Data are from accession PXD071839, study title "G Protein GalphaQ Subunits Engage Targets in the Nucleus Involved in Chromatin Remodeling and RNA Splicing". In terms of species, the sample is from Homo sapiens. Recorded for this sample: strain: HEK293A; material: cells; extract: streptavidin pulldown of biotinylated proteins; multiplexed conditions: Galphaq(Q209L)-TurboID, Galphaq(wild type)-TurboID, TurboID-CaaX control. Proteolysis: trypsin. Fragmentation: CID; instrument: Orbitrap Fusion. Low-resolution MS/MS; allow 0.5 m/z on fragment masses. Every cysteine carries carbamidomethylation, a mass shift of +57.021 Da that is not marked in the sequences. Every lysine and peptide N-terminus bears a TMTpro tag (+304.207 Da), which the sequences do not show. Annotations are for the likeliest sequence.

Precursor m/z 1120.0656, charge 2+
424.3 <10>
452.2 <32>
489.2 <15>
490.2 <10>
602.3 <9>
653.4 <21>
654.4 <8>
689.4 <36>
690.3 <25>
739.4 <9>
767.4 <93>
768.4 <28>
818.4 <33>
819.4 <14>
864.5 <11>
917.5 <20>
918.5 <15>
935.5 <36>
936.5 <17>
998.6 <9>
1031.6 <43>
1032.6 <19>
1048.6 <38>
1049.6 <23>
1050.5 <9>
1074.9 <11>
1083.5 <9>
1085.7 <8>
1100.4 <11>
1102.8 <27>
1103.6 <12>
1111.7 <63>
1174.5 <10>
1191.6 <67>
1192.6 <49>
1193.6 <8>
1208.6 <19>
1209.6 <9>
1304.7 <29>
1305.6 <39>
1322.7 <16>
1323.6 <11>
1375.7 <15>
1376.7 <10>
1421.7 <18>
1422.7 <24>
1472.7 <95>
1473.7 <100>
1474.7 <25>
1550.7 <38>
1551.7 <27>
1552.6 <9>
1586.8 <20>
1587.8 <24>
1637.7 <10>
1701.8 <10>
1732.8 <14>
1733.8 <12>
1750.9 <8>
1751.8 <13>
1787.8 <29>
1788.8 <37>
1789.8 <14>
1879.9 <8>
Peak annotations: 424.3 a1, 452.2 b1, 489.2 y3, 602.3 y4, 653.4 b3, 654.4 b3 iso1, 689.4 y5, 739.4 a4, 767.4 b4, 768.4 b4 iso1, 818.4 y6, 819.4 y6 iso1, 864.5 b5, 917.5 y7 or b6-H2O, 935.5 b6, 936.5 b6 iso1, 1031.6 y8, 1032.6 y8 iso1, 1048.6 b7, 1049.6 b7 iso1, 1174.5 y9-NH3, 1191.6 y9, 1192.6 y9 iso1, 1208.6 b8, 1209.6 b8 iso1, 1304.7 y10, 1305.6 b9-NH3, 1322.7 b9, 1323.6 b9 iso1, 1375.7 y11, 1376.7 y11 iso1, 1421.7 b10, 1472.7 y12, 1473.7 y12 iso1, 1550.7 b11, 1551.7 b11 iso1, 1586.8 y13, 1637.7 b12, 1732.8 b13-H2O, 1750.9 b13, 1787.8 y15, 1788.8 y15 iso1
Best hit: FSNNPALCNVESIQWR
Confidence: almost certain, 99%
Formula: C92[13C]7H152N26[15N]2O29S
Monoisotopic mass: 2238.1176 Da
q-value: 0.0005
From protein: Epidermal growth factor receptor (EGFR, P00533)
Taxon: Homo sapiens